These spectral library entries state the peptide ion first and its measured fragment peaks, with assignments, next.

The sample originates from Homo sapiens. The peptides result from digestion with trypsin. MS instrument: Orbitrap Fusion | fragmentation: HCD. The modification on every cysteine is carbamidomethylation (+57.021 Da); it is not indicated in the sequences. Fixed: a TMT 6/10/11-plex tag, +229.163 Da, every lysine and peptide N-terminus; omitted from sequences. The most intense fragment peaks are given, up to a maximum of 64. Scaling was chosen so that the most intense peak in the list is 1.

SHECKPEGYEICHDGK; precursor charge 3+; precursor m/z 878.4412
110.071 = 0.07 imm. H; 155.126 = 0.08; 157.132 = 0.07; 173.460 = 0.63
175.156 = 0.07; 230.170 = 0.58 whole tag; 248.180 = 0.10; 317.202 = 0.13 b1
343.195 = 0.12 y4 2+; 423.210 = 0.11 y5 2+; 433.297 = 1.00 y2; 454.260 = 0.15 b2
479.753 = 0.07 y6 2+; 536.801 = 0.07; 548.324 = 0.33 y3; 550.800 = 0.31 b5 2+
583.303 = 0.17 b3; 649.850 = 0.09; 663.848 = 0.30 b7 2+; 685.382 = 0.35 y4
692.357 = 0.08 b8 2+; 743.336 = 0.07 b4; 759.892 = 0.11; 773.041 = 0.07 y15 3+
773.889 = 0.10 b9 2+; 774.393 = 0.13 b9 2+ iso1; 814.497 = 0.08; 824.416 = 0.16
826.062 = 0.06; 826.402 = 0.17; 838.411 = 0.48 b10 2+; 845.414 = 0.43 y5
848.103 = 0.09; 872.436 = 0.41 precursor-H2O 3+; 880.957 = 0.08; 894.952 = 0.28 b11 2+
929.467 = 0.07; 929.971 = 0.09; 943.466 = 0.06; 946.487 = 0.11
958.497 = 0.24 y6; 960.970 = 0.08; 974.967 = 0.07 b12 2+; 975.467 = 0.20
1026.009 = 0.11 y13 2+; 1026.510 = 0.19 y13 2+ iso1; 1030.500 = 0.08; 1043.498 = 0.07 b13 2+
1044.005 = 0.14 b13 2+ iso1; 1087.534 = 0.11 y7; 1090.535 = 0.13 y14 2+; 1100.591 = 0.11 b5
1101.010 = 0.53 b14 2+; 1159.056 = 0.16 y15 2+; 1194.069 = 0.07; 1202.580 = 0.18
1203.065 = 0.18; 1229.586 = 0.11; 1230.084 = 0.21; 1238.082 = 0.24
1238.593 = 0.74; 1307.626 = 0.20 y9; 1533.727 = 0.24 y11; 1675.823 = 0.07 b10
Probability correct: 99%

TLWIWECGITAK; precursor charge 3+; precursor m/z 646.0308
102.055 = 0.03 imm. E; 133.043 = 0.06 imm. C(cam); 143.118 = 0.03; 145.097 = 0.02
159.092 = 0.34 imm. W; 170.060 = 0.02; 173.455 = 0.02; 181.061 = 0.02
187.087 = 0.05; 215.139 = 0.02 int IT; 218.059 = 0.06 int CG; 230.170 = 0.08 whole tag
256.092 = 0.01; 272.070 = 0.01; 272.160 = 0.02 int GIT; 288.134 = 0.02 int WE-CO
299.102 = 0.04; 300.170 = 0.02 int LW; 303.148 = 0.04; 315.694 = 0.01
316.129 = 0.06 int WE; 329.091 = 0.02 int ECG-H2O; 331.143 = 0.04 int CGI; 331.218 = 0.03 b1
347.101 = 0.02 int ECG; 375.272 = 0.01; 376.275 = 0.34 y1; 385.150 = 0.02
414.180 = 0.03; 416.308 = 0.01 a2; 432.191 = 0.02 int CGIT; 444.302 = 0.14 b2
447.313 = 0.42 y2; 465.275 = 0.04; 504.334 = 0.02; 529.798 = 0.02
530.350 = 0.03 y3-H2O; 547.358 = 0.04; 548.360 = 1.00 y3; 592.818 = 0.03
602.387 = 0.05 a3; 614.407 = 0.02; 629.380 = 0.02; 630.381 = 0.47 b3
661.445 = 0.10 y4; 700.457 = 0.01 y5-H2O; 715.471 = 0.06 a4; 718.467 = 0.25 y5
742.465 = 0.04; 743.465 = 0.84 b4; 800.487 = 0.02; 812.487 = 0.01
878.497 = 0.16 y6; 885.555 = 0.01; 901.548 = 0.04 a5; 929.542 = 0.25 b5
989.529 = 0.02 y7-H2O; 1007.541 = 0.06 y7; 1030.593 = 0.03 a6; 1058.588 = 0.20 b6
1184.630 = 0.02; 1190.622 = 0.02 a7; 1218.617 = 0.04 b7; 1275.640 = 0.14 b8
Probability correct: 99%

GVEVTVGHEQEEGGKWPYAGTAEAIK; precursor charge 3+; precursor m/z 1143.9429
173.455 = 0.68; 173.465 = 0.18; 230.170 = 0.40 whole tag; 376.275 = 0.45 y1
386.260 = 0.14 b2; 489.360 = 0.12 y2; 515.303 = 0.24 b3; 560.398 = 0.17 y3
586.375 = 0.07 a4; 614.370 = 0.30 b4; 689.440 = 0.11 y4; 697.862 = 0.08 b11 2+
715.421 = 0.28 b5; 760.477 = 0.11 y5; 814.490 = 0.21 b6; 871.509 = 0.21 b7
918.548 = 0.31 y7; 953.532 = 0.07; 954.045 = 0.27 y14 2+; 957.483 = 0.07
984.039 = 0.21; 989.580 = 0.19 y8; 998.032 = 0.57 b15 2+; 1008.570 = 0.14 b8
1009.560 = 0.07 y15-H2O 2+; 1018.564 = 0.12 y15 2+; 1069.073 = 0.08; 1077.073 = 0.41
1090.061 = 0.08; 1091.072 = 0.65 b16 2+; 1093.248 = 0.08; 1129.278 = 0.15
1137.609 = 0.13 b9; 1137.950 = 0.32 precursor-H2O 3+; 1138.929 = 0.19; 1147.113 = 0.12 y17 2+
1172.612 = 0.10; 1207.141 = 0.10; 1211.632 = 0.12 y18 2+; 1221.133 = 0.12 b18 2+
1249.698 = 1.00 y10; 1256.651 = 0.17 b19 2+; 1265.671 = 0.08 b10; 1280.165 = 0.12 y19 2+
1308.674 = 0.40 y20 2+; 1358.211 = 0.14 y21 2+; 1394.716 = 0.07 b11; 1408.739 = 0.20 y22 2+
1424.550 = 0.16; 1435.772 = 0.25 y11; 1436.228 = 0.11; 1436.746 = 0.24
1458.270 = 0.11 y23 2+; 1471.246 = 0.12 b24 2+; 1486.779 = 0.07; 1513.790 = 0.08 y24-H2O 2+
1514.795 = 0.10; 1522.776 = 0.11 y24 2+; 1523.756 = 0.20 b12; 1528.281 = 0.11
1601.346 = 0.14; 1628.352 = 0.10; 1636.352 = 0.18; 1928.517 = 0.14
Probability correct: 99%

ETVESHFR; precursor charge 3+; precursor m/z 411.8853
102.055 = 0.24 imm. E; 110.071 = 0.35 imm. H; 112.087 = 0.03 imm. R-NH3; 120.081 = 0.04 imm. F
158.092 = 0.04 y1-NH3; 173.128 = 0.02; 173.454 = 0.06; 173.464 = 0.04
175.119 = 0.29 y1; 190.098 = 0.03; 197.103 = 0.03 int SH-CO; 207.631 = 0.06
208.072 = 0.02; 216.636 = 0.02; 225.098 = 0.14 int SH; 230.127 = 0.27 y3 2+
230.141 = 0.03; 230.170 = 0.18 whole tag; 247.197 = 0.03; 248.181 = 0.09
257.139 = 0.03 int HF-CO; 257.165 = 0.03; 264.638 = 0.02 y4-H2O 2+; 273.643 = 0.13 y4 2+
285.134 = 0.03 int HF; 295.684 = 0.03; 305.160 = 0.06 y2-NH3; 322.187 = 0.45 y2
329.159 = 0.05 y5-H2O 2+; 331.217 = 0.09 a1; 336.129 = 0.06 int ESH-H2O; 354.140 = 0.03 int ESH
359.212 = 0.39 b1; 372.166 = 0.03 int SHF; 376.276 = 0.04; 398.231 = 0.03
416.234 = 0.11; 416.270 = 0.03; 432.265 = 0.17 a2; 442.219 = 0.04 y3-NH3
442.250 = 0.11 b2-H2O; 459.246 = 0.24 y3; 460.260 = 1.00 b2; 466.297 = 0.02
483.199 = 0.02; 487.306 = 0.03; 515.302 = 0.06; 528.266 = 0.05 y4-H2O
529.251 = 0.04 y4-NH3; 531.334 = 0.17 a3; 541.319 = 0.05 b3-H2O; 546.278 = 0.47 y4
559.329 = 0.37 b3; 640.283 = 0.03; 657.310 = 0.17 y5-H2O; 660.378 = 0.07 a4
675.321 = 0.32 y5; 685.305 = 0.02; 688.372 = 0.22 b4; 747.407 = 0.02 a5
757.393 = 0.05 b5-H2O; 774.390 = 0.02 y6; 775.403 = 0.07 b5; 875.438 = 0.03 y7
Probability correct: 99%